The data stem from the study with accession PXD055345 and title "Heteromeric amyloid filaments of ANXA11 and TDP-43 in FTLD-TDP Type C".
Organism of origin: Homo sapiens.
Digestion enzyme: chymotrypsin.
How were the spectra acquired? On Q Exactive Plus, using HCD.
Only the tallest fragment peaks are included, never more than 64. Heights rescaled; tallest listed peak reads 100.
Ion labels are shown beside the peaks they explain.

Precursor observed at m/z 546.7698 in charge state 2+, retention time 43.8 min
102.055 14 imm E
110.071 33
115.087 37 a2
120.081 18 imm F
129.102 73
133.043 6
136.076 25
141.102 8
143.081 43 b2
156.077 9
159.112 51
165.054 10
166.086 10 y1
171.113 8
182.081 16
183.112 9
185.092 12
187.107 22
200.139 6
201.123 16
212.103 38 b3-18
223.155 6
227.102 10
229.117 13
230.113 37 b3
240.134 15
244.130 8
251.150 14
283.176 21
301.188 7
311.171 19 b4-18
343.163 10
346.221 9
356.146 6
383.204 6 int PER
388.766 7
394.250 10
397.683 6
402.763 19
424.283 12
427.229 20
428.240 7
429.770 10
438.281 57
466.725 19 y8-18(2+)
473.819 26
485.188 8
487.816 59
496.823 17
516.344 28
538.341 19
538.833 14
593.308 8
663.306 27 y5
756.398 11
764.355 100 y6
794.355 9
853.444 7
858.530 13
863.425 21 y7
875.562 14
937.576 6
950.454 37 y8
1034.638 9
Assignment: AASVTDPERF - 0.99
Modifications: none
Molecular formula: C47H73N13O17
Monoisotopic mass: 1091.5247 Da
Precursor mass error: +0.3 ppm
Intensity explained: 34%
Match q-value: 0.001
Protein's organism: Homo sapiens
Measured neutral mass: 1091.525 Da